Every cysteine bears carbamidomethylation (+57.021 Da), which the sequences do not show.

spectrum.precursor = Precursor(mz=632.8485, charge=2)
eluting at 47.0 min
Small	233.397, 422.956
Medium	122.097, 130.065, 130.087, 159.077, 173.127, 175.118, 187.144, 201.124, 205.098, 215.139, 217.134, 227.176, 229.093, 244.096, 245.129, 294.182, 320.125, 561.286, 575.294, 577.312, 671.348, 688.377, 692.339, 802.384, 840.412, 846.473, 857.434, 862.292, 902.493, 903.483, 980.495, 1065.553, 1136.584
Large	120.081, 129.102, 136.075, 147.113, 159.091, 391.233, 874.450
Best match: KANNFLWPFK
Certainty: 99%
Chemical formula: C63H89N15O13; Error: +4.8 ppm; Explained intensity: 67%; Observed mass: 1263.682 Da; Residues whose order the peaks leave open: N3-F5
What each peak is: 120.081 = imm. F, 129.102 = y1-H2O, 130.087 = y1-NH3, 147.113 = y1, 159.091 = imm. W, 217.134 = PF-CO internal, 229.093 = NN internal, 245.129 = PF internal, 294.182 = y2, 391.233 = y3, 561.286 = NFLW internal, 575.294 = b5, 577.312 = y4, 671.348 = b6-NH3, 688.377 = b6, 857.434 = b7-NH3, 874.450 = b7, 1065.553 = y8, 1136.584 = y9

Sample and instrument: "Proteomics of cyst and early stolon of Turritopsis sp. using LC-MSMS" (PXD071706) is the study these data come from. Conditions of this sample: organism: Turritopsis sp; material: early stolon; treatment: mechanical injury. For digestion, trypsin was used. MS instrument: LTQ Orbitrap | fragmentation: HCD.